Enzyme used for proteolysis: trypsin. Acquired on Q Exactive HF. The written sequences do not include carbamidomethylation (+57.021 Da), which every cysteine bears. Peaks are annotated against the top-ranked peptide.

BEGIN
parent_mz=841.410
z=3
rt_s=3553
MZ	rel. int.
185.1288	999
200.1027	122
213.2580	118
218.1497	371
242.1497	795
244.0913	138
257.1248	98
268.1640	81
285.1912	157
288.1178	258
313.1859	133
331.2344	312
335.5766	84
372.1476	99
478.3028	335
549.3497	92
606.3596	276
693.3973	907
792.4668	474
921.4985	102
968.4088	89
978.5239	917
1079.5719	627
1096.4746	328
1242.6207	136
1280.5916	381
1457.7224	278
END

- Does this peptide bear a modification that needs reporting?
  None.

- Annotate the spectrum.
  - 218.1497: y2 +AK
- 331.2344: y3 +L
- 478.3028: y4 +F
- 606.3596: y6 +GA
- 693.3973: y7 +S
- 792.4668: y8 +V
- 921.4985: y9 +E
- 978.5239: y10 +G
- 1079.5719: y11 +T
- 1242.6207: y12 +Y
- 1457.7224: y15 +SGA
- 185.1288: b2 +AL
- 242.1497: b3 +G
- 313.1859: b4 +A
- 1280.5916: b14
- 285.1912: a4
- 200.1027: int(AQ)
- 244.0913: int(QD)
- 257.1248: int(GAQ)
- 288.1178: int(TGE)

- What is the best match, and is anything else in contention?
  ALGAQDVSAHDSGAYTGEVSGAFLAK, 99%

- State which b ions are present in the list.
  b2, b3, b4 and b14.

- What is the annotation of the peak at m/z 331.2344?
  The m/z 331.2344 peak is y3, meaning the last 3 residues (LAK), charge 1+.

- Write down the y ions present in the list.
  y2, y3, y4, y6, y7, y8, y9, y10, y11, y12 and y15.

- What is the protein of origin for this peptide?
  Triosephosphate isomerase (tpiA, A0AAJ5VDT3, Microbacterium maritypicum), residues 70 to 95.